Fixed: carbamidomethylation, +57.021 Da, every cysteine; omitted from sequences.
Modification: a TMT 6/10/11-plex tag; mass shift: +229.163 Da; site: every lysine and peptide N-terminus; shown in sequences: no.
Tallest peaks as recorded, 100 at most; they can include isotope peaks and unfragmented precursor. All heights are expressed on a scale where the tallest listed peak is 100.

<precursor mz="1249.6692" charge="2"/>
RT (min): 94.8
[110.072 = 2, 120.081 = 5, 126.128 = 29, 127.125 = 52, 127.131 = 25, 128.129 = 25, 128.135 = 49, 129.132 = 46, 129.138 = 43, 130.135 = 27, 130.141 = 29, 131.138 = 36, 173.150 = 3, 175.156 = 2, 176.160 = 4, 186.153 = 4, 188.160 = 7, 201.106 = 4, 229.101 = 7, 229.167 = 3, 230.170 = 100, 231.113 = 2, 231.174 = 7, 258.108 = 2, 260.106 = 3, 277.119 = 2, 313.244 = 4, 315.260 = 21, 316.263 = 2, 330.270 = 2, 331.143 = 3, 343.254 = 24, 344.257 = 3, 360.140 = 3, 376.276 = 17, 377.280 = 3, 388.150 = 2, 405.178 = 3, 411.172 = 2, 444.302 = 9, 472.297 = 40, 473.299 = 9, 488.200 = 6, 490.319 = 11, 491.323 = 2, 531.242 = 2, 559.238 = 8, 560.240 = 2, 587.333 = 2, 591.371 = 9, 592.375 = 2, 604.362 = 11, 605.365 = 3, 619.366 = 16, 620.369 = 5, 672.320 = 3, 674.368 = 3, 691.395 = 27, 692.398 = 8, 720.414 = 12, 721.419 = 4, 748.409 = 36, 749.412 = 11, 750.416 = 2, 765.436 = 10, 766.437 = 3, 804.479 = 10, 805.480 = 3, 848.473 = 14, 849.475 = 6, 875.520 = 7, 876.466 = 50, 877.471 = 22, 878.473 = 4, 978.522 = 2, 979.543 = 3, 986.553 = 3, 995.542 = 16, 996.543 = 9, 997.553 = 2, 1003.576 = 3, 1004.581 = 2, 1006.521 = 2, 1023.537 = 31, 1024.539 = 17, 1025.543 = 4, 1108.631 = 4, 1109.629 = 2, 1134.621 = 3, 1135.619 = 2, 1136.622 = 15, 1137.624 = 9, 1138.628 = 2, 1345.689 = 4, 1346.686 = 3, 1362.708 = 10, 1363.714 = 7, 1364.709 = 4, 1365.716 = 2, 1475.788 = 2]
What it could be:
  IEFEQFLPMMQAISNNK	99%
Mods: only the fixed ones
Mass error: +4.9 ppm
Intensity explained: 95%
Bonds covered: 15 of 16
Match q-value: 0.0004
Protein: Myosin light chain 1/3, skeletal muscle isoform (Myl1, P05977)
Residues: 102-118
Species: Mus musculus
Measured neutral mass: 2497.324 Da
Stretches of unproven order: P8-M9
Peak identities: 120.081 is imm(F) | 126.128 is reporter | 127.125 is reporter | 127.131 is reporter | 128.129 is reporter | 128.135 is reporter | 129.132 is reporter | 129.138 is reporter | 130.135 is reporter | 130.141 is reporter | 131.138 is reporter | 201.106 is int PM-CO | 229.101 is int PM | 230.170 is whole tag | 231.174 is whole tag M+1 | 258.108 is int EQ | 260.106 is int MQ | 277.119 is int EF | 315.260 is a1 | 316.263 is a1 M+1 | 331.143 is int MQA | 343.254 is b1 | 344.257 is b1 M+1 | 360.140 is int PMM | 376.276 is y1 | 377.280 is y1 M+1 | 405.178 is int FEQ | 444.302 is a2 | 472.297 is b2 | 473.299 is b2 M+1 | 488.200 is int PMMQ | 490.319 is y2 | 491.323 is y2 M+1 | 559.238 is int PMMQA | 560.240 is int PMMQA M+1 | 587.333 is y3-NH3 | 591.371 is a3 | 592.375 is a3 M+1 | 604.362 is y3 | 605.365 is y3 M+1 | 619.366 is b3 | 620.369 is b3 M+1 | 672.320 is int PMMQAI | 674.368 is y4-NH3 | 691.395 is y4 | 692.398 is y4 M+1 | 720.414 is a4 | 721.419 is a4 M+1 | 748.409 is b4 | 749.412 is b4 M+1 | 750.416 is b4 M+2 | 804.479 is y5 | 805.480 is y5 M+1 | 848.473 is a5 | 849.475 is a5 M+1 | 875.520 is y6 | 876.466 is b5 | 877.471 is b5 M+1 | 878.473 is b5 M+2 | 986.553 is y7-NH3 | 995.542 is a6 | 996.543 is a6 M+1 | 997.553 is a6 M+2 | 1003.576 is y7 | 1004.581 is y7 M+1 | 1023.537 is b6 | 1024.539 is b6 M+1 | 1025.543 is b6 M+2 | 1108.631 is a7 | 1109.629 is a7 M+1 | 1134.621 is y8 | 1135.619 is y8 M+1 | 1136.622 is b7 | 1137.624 is b7 M+1 | 1138.628 is b7 M+2 | 1345.689 is y10-NH3 | 1346.686 is y10-NH3 M+1 | 1362.708 is y10 | 1363.714 is y10 M+1 | 1364.709 is y10 M+2 | 1365.716 is y10 M+3 | 1475.788 is y11

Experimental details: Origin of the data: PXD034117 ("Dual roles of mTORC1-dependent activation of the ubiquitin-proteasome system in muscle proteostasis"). The sample was taken from Mus musculus. Sample conditions: material: skeletal muscle. The digest was prepared with trypsin. Source instrument: Q Exactive HF.